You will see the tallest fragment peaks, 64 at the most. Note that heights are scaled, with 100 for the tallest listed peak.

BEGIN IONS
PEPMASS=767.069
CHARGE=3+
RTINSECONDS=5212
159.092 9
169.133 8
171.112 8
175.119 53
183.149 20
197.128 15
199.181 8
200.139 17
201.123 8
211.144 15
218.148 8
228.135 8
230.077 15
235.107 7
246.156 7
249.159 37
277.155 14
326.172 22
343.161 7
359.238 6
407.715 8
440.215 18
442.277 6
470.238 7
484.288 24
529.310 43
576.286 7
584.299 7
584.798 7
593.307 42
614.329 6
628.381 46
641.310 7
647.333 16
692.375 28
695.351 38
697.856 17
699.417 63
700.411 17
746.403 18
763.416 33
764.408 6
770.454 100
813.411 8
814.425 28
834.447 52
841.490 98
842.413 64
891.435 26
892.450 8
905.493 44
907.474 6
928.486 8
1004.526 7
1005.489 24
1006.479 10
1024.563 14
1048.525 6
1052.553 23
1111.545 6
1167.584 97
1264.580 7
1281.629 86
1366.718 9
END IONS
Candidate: FVYREFPLDNLAAAVSM[+15.9949]LAR
Estimated confidence: 99%
Theoretical neutral mass: 2298.1831 Da; Explained intensity: 75%; Bond coverage: 14 of 19; Residues the ladder does not order: F1-E5, S16-M17
Peak labels: y(1) = 175.119 | y(2) = 246.156 | y(3) = 359.238 | y(5) = 593.307 | y(6) = 692.375 | y(7) = 763.416 | y(8) = 834.447 | y(9) = 905.493 | b(5) = 695.351 | b(6) = 842.413 | b(7)++ = 470.238 | b(8) = 1052.553 | b(9) = 1167.584 | b(9)++ = 584.299 | b(10) = 1281.629 | b(10)++ = 641.310 | b(11)++ = 697.856 | y(4)-CH4SO = 442.277 | y(5)-CH4SO = 529.310 | y(5)-NH3 = 576.286 | y(7)-CH4SO = 699.417 | y(8)-CH4SO = 770.454 | y(9)-CH4SO = 841.490 | b(10)-NH3 = 1264.580 | a(6) = 814.425 | a(8) = 1024.563 | internal-AV = 171.112 | internal-PL-CO = 183.149 | internal-NL-CO = 200.139 | internal-PL = 211.144 | internal-NL = 228.135 | internal-DN = 230.077 | internal-PLD = 326.172 | internal-LDN = 343.161 | internal-PLDN = 440.215 | b(9)++ iso1 = 584.798

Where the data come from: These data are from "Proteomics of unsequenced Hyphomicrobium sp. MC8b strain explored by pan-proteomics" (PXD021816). Material from Hyphomicrobium sp. MC8b was analysed. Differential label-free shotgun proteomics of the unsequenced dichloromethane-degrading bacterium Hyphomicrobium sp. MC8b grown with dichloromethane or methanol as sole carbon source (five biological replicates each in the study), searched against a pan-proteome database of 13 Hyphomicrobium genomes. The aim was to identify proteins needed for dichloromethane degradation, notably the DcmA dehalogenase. Digestion: trypsin. These spectra were measured on Q Exactive HF.